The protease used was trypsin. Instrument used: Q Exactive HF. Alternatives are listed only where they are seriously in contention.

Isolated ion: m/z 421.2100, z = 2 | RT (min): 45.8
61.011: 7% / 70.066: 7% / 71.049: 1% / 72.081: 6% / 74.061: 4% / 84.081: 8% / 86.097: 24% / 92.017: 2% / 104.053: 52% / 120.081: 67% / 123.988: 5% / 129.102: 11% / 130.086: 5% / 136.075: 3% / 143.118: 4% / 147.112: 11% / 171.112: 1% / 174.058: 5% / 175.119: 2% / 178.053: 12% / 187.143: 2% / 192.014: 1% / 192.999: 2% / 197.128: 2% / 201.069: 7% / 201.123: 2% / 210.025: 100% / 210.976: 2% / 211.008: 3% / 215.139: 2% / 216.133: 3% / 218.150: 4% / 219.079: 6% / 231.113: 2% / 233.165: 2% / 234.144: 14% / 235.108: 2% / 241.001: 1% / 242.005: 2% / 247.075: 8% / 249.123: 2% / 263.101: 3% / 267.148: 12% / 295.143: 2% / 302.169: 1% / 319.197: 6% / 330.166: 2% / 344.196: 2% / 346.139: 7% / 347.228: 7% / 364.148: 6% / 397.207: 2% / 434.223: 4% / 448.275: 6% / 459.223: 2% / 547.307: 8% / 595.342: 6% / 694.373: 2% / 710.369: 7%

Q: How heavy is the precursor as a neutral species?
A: It is 840.405 Da, since (m/z − 1.00728) × 2 gives that value.

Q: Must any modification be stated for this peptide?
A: No, none to report.

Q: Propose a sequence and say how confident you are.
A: MDFTLSK, probability 99%

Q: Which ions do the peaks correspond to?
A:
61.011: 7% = n/a / 70.066: 7% = n/a / 71.049: 1% = n/a / 72.081: 6% = n/a / 74.061: 4% = T immonium / 84.081: 8% = K-17 immonium / 86.097: 24% = L/I immonium / 92.017: 2% = n/a / 104.053: 52% = M immonium / 120.081: 67% = F immonium / 123.988: 5% = n/a / 129.102: 11% = y1-18 / 130.086: 5% = y1-17 / 136.075: 3% = n/a / 143.118: 4% = n/a / 147.112: 11% = y1 / 171.112: 1% = n/a / 174.058: 5% = n/a / 175.119: 2% = n/a / 178.053: 12% = n/a / 187.143: 2% = TL-28 internal / 192.014: 1% = n/a / 192.999: 2% = n/a / 197.128: 2% = TL-18 internal / 201.069: 7% = n/a / 201.123: 2% = LS internal / 210.025: 100% = n/a / 210.976: 2% = n/a / 211.008: 3% = n/a / 215.139: 2% = TL internal / 216.133: 3% = y2-18 / 218.150: 4% = n/a / 219.079: 6% = a2 / 231.113: 2% = FT-18 internal / 233.165: 2% = n/a / 234.144: 14% = y2 / 235.108: 2% = DF-28 internal / 241.001: 1% = n/a / 242.005: 2% = n/a / 247.075: 8% = b2 / 249.123: 2% = FT internal / 263.101: 3% = DF internal / 267.148: 12% = n/a / 295.143: 2% = n/a / 302.169: 1% = TLS internal / 319.197: 6% = n/a / 330.166: 2% = n/a / 344.196: 2% = n/a / 346.139: 7% = DFT-18 internal / 347.228: 7% = y3 / 364.148: 6% = DFT internal / 397.207: 2% = n/a / 434.223: 4% = n/a / 448.275: 6% = y4 / 459.223: 2% = n/a / 547.307: 8% = n/a / 595.342: 6% = y5 / 694.373: 2% = n/a / 710.369: 7% = y6